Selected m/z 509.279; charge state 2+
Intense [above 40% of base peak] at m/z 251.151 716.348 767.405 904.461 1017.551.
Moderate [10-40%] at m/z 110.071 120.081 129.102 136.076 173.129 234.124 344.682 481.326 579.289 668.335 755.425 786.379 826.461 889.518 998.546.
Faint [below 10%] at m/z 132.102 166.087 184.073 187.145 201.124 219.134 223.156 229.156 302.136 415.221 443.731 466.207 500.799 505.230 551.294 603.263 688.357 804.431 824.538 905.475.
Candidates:
* LHVDNHIGI, 99%
Modified residues: none
Explained intensity: 59%
Backbone bonds with an ion: 7 of 8
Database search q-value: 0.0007
Protein match: Proteasome subunit alpha type-1 (PSMA1, P25786)
Measured neutral mass: 1016.543 Da
Residues whose order the peaks leave open: D4-N5
Assigned peaks:
716.348: b6
904.461: y8
251.151: b2
767.405: y7
1017.551: p
579.289: b5
110.071: imm. H
668.335: y6
223.156: a2
688.357: a6
466.207: internal HVDN
551.294: a5
132.102: y1
443.731: b8++
415.221: b7++

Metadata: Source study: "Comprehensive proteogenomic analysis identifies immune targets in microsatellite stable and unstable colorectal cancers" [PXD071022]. Sample source (organism): Homo sapiens. The sample: material: primary tumor tissue (colon); clinical group: colorectal adenocarcinoma; extract: HLA class I peptides (W6/32 immunoprecipitation). No protease digestion was performed before the peptides were measured. Mass spectrometer used: Orbitrap Ascend.